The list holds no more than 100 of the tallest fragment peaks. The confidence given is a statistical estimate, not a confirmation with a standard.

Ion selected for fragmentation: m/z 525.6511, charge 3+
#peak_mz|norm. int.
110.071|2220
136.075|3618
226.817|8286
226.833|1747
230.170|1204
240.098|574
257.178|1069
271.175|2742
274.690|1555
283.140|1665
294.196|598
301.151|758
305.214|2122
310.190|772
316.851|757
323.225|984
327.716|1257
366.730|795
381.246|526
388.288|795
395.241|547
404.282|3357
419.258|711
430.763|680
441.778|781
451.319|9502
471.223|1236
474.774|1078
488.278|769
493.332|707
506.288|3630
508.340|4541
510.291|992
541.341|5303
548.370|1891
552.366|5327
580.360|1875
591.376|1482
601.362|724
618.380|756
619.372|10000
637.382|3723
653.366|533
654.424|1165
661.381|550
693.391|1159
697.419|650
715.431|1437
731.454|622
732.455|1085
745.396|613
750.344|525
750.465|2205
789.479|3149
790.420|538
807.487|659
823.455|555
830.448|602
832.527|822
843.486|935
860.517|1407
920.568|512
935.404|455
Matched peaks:
- 451.32: y1
- 552.37: y2
- 715.43: y3
- 843.49: y5
- 419.26: b2
- 506.29: b3
- 619.37: b4
- 732.46: b5
- 789.48: b6
- 860.52: b7
- 697.42: y3-H2O
- 488.28: b3-H2O
- 601.36: b4-H2O
- 591.38: a4
- 136.08: imm(Y)
- 305.21: intact tag
Top hit: [+304.2071]-GGSLLGAYTK[+304.2071]
Reliability: 0.99
PTMs: a TMTpro tag on the N-terminus and a TMTpro tag on K10; Calculated mass: 1573.9325 Da; Error: -0.6 ppm; Intensity explained: 41%; Bonds covered: 8 of 9; Taxon: Bdellovibrio bacteriovorus; Neutral mass: 1573.931 Da

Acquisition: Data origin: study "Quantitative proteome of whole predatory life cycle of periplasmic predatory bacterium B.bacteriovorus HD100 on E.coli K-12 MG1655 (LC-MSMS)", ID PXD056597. Species of origin: Bdellovibrio bacteriovorus HD100. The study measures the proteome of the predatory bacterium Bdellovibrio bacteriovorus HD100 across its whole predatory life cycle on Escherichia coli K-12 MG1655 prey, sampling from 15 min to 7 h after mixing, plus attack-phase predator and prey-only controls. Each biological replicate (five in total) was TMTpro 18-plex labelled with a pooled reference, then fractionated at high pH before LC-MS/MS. Sample details: strain: HD100 and K-12 MG1655; material: cell pellet; genotype: wild type; medium: Ca/HEPES buffer. The proteins underwent trypsin digestion. Acquired on Orbitrap Fusion Lumos.